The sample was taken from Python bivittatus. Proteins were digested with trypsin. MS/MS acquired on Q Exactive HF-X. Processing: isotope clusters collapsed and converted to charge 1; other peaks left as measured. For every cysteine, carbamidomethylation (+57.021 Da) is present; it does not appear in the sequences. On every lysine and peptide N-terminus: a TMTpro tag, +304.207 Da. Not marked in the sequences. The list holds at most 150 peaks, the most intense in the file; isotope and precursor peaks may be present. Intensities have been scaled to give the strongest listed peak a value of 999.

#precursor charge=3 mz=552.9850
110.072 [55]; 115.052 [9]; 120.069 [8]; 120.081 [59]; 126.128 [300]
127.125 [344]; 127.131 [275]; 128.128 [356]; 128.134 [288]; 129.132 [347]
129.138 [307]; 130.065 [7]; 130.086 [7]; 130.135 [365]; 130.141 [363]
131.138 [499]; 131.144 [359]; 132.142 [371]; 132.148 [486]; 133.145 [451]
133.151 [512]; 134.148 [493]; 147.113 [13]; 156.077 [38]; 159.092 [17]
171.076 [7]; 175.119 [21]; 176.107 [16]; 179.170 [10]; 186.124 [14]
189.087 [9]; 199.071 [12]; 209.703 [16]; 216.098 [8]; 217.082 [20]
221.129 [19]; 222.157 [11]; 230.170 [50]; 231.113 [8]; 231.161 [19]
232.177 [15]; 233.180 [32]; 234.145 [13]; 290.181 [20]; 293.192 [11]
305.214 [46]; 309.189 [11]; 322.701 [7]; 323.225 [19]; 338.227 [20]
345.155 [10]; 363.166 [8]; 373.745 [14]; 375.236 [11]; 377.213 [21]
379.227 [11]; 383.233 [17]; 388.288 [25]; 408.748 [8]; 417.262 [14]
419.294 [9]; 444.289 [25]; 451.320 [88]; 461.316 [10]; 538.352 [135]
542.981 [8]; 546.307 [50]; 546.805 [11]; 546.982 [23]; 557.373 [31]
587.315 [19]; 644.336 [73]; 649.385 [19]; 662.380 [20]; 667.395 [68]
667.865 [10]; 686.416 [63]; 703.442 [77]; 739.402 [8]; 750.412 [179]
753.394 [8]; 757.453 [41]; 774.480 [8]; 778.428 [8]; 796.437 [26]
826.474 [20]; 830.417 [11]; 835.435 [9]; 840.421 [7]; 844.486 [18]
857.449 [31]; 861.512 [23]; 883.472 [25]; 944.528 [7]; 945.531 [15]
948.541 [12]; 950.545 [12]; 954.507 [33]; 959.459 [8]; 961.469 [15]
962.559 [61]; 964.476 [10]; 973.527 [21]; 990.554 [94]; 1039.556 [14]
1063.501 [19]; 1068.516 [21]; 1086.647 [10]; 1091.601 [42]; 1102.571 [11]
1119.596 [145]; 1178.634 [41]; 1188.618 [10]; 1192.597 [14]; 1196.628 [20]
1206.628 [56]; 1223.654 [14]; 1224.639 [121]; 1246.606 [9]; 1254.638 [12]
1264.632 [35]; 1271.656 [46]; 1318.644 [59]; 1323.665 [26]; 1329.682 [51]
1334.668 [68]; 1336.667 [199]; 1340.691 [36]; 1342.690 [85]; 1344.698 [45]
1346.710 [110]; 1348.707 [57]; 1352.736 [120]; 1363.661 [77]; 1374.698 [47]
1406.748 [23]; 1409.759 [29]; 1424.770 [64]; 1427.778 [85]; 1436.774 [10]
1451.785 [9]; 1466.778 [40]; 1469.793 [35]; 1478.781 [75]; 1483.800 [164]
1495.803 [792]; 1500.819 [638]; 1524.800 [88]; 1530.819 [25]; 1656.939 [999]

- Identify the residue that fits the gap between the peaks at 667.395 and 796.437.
  Gap 129.042: glutamate (E), residue mass 129.043.

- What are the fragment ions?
  reporter ion = 126.13, reporter ion = 127.13, reporter ion = 127.13, reporter ion = 128.13, reporter ion = 128.13, reporter ion = 129.13, reporter ion = 129.14, reporter ion = 130.14, reporter ion = 130.14, reporter ion = 131.14, reporter ion = 131.14, reporter ion = 132.14, reporter ion = 132.15, reporter ion = 133.15, reporter ion = 133.15, reporter ion = 134.15, b1++ = 231.16, intact tag = 305.21, b4-NH3++ = 379.23, y1 = 451.32, b1 = 461.32, y2 = 538.35, precursor-H2O+++ = 546.98, b2-NH3 = 557.37, y3-H2O = 649.39, y3 = 667.40, b3-NH3 = 686.42, b3 = 703.44, b4-NH3 = 757.45, b4 = 774.48, y4-H2O = 778.43, y4 = 796.44, b5-NH3 = 844.49, b5 = 861.51, y5 = 883.47, y6 = 954.51, a6 = 962.56, b6-NH3 = 973.53, b6 = 990.55, a7 = 1091.60, b7-NH3 = 1102.57, b7 = 1119.60, a8 = 1178.63, b8-H2O = 1188.62, y8 = 1196.63, b8 = 1206.63, precursor = 1656.94

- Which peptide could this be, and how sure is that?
  RLEASEESK (firm)

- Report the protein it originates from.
  Eukaryotic translation initiation factor 3 subunit J (EIF3J, A0A9F2RDW2), residues 63 to 71.

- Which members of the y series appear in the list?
  y1, y2, y3, y4, y5, y6 and y8.

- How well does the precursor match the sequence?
  That is an error of -0.5 ppm, since the calculated m/z is 552.9853.

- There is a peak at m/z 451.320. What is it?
  The identity of the m/z 451.320 peak is y1: the last residue (K), charge 1+.